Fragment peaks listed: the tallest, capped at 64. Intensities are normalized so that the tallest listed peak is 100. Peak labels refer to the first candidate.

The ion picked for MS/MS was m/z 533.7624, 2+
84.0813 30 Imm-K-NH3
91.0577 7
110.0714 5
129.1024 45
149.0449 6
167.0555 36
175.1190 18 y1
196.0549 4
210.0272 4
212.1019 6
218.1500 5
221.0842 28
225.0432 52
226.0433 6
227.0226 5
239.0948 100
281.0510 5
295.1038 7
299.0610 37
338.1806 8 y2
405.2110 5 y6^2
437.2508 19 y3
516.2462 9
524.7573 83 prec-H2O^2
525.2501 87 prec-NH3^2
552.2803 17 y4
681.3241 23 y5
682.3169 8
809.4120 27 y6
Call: QEKEDVYR (99%)
PTMs: none; Formula: C45H71N13O17; Theoretical neutral mass: 1065.5091 Da; Mass error: +1.1 ppm; Cleavages seen: 6 of 7; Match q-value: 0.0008; Measured neutral mass: 1065.510 Da; Order taken from the database: Q1-E2

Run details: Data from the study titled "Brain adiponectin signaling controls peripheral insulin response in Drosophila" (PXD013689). The sample derives from Drosophila melanogaster. Sample conditions: material: whole larvae lysate; extract: anti-Myc immunoprecipitation. Enzyme used for proteolysis: trypsin. MS instrument: Q Exactive.